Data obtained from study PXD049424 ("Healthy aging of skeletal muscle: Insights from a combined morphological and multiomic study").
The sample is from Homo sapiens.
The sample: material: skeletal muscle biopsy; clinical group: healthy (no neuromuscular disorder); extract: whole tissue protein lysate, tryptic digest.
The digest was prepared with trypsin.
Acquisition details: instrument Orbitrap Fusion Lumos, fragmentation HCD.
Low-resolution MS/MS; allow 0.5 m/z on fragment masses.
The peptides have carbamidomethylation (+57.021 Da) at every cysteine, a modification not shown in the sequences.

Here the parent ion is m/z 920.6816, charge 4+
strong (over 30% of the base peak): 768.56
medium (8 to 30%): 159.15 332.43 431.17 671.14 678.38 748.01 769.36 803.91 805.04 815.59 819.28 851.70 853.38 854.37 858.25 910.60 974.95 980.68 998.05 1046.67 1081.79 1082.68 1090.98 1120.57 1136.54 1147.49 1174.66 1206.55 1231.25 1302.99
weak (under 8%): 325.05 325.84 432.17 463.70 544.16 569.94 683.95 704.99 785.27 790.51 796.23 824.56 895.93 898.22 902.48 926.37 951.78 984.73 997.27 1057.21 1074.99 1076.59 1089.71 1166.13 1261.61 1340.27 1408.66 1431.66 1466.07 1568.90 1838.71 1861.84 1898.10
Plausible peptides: none found
Observed mass: 3678.697 Da